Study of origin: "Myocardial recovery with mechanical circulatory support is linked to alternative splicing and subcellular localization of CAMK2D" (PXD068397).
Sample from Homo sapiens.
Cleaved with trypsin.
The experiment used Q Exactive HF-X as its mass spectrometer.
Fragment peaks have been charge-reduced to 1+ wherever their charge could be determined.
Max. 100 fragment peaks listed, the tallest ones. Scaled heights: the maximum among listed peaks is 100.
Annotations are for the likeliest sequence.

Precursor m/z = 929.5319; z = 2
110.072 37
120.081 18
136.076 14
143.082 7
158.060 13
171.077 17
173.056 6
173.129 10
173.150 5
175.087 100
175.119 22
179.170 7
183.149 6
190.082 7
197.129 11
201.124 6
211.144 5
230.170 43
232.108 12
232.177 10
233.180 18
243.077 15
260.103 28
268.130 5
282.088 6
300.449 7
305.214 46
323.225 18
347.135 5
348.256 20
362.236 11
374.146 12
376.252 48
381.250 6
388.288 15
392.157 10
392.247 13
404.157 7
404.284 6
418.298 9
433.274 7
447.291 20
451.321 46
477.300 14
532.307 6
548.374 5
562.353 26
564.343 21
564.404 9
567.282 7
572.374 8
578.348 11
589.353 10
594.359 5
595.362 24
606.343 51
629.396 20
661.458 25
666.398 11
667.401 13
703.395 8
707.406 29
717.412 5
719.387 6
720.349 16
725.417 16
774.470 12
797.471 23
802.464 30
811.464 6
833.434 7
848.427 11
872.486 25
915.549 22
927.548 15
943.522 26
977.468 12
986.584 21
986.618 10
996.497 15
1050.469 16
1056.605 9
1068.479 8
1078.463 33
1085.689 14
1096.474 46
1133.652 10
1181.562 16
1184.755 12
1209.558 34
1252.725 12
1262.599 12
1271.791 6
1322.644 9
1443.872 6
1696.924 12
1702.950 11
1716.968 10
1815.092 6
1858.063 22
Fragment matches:
451.321	y1 +K(tmtpro)
562.353	y2 +E(-h2o)
725.417	y3 +Y
872.486	y4 +F
943.522	y5 +A
1056.605	y6 +I
1252.725	y8 +PV
376.252	b1 +(tmtpro)-A
477.300	b2 +T
606.343	b3 +E
703.395	b4 +P
802.464	b5 +V
915.549	b6 +I
986.584	b7 +A
1133.652	b8 +F
707.406	y3-H2O
348.256	a1
774.470	a5
1858.063	precursor
381.250	int PVIA
120.081	F immonium
136.076	Y immonium
305.214	cleaved tag
Likeliest peptide: (tmtpro)-ATEPVIAFYE(-h2o)K(tmtpro)
ID confidence: 0.90
Mods: a TMTpro tag on the N-terminus, dehydration on E10 and a TMTpro tag on K11
Elemental formula: C76[13C]14H138N14[15N]4O23
Monoisotopic mass: 1857.0533 Da
Mass error: -2.2 ppm
Backbone bonds with an ion: 10 of 10
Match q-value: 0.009
Organism: Homo sapiens